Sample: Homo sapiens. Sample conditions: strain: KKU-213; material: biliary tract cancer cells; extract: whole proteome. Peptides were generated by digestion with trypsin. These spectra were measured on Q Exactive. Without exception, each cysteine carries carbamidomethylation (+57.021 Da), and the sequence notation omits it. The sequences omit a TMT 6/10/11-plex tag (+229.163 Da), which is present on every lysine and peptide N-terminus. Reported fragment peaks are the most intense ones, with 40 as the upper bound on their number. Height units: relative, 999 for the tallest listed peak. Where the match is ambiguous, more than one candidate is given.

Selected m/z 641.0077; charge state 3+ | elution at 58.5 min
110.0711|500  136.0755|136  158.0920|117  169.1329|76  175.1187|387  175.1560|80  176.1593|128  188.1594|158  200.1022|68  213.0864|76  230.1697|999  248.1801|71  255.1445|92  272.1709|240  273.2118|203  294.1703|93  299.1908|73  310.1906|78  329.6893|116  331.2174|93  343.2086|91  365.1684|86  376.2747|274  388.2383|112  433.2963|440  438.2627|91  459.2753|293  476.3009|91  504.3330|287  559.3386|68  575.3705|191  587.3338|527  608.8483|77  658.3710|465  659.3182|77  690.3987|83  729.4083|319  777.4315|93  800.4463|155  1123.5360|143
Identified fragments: 200.10 is int. AQ | 230.17 is cleaved tag | 376.27 is y1 | 388.24 is b2 | 433.30 is y2 | 459.28 is b3 | 504.33 is y3 | 559.34 is a4 | 575.37 is y4 | 587.33 is b4 | 658.37 is b5 | 690.40 is y5 | 729.41 is b6 | 777.43 is y6 | 800.45 is b7
ID: SAAQAAAQTN(deam)SN(deam)AAGK
ID confidence: 0.70
Runners-up: SAAQAAAQTNSN(deam)AAGK at M+1 (0.15); SAAQAAAQ(deam)TNSN(deam)AAGK (0.10)
Source protein: SERPINE1 mRNA-binding protein 1 (SERBP1, Q8NC51) | Location: 53-68 | Neutral mass: 1920.001 Da